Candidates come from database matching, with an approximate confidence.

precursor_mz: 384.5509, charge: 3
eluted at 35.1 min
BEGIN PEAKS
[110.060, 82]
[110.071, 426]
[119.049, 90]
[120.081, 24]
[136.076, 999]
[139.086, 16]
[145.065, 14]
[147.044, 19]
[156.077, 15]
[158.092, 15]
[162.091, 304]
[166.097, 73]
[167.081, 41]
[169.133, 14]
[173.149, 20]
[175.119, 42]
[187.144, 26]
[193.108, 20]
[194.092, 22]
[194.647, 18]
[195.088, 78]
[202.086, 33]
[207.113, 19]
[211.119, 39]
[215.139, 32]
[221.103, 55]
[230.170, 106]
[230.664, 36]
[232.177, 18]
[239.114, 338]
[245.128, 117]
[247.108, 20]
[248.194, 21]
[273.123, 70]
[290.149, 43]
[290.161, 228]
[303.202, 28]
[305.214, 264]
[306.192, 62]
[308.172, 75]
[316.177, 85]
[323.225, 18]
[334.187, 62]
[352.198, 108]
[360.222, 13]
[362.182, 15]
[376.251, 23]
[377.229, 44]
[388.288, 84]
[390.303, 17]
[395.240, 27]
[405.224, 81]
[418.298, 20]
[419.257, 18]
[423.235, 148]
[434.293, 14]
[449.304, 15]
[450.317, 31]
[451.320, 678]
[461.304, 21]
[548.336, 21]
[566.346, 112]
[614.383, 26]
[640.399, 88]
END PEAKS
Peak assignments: imm. H at 110.071; imm. Y at 136.076; internal TL-CO at 187.144; a2 at 211.119; internal TL at 215.139; b2-H2O at 221.103; b2 at 239.114; whole tag at 305.214; b3-H2O at 334.187; b3 at 352.198; a4 at 395.240; b4-H2O at 405.224; b4 at 423.235; y1-NH3 at 434.293; y1 at 451.320; y2-H2O at 548.336; y2 at 566.346
Rank 1: HTLAYDK(+304.21)
Probability: 98%
Modifications: a TMTpro tag on K7; Chemical formula: C46[13C]7H83N11[15N]2O15; Mass error: +0.1 ppm; Explained intensity: 60%; Cleavages seen: 5 of 6; Protein's organism: Mus musculus; Stretches of unproven order: H1-T2

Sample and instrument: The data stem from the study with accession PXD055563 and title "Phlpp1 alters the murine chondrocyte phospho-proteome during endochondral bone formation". Organism of origin: Mus musculus. Sample details: material: chondrocytes; extract: total protein (unenriched); fraction: 07. The protease used was trypsin. Analysis was carried out on Orbitrap Fusion Lumos.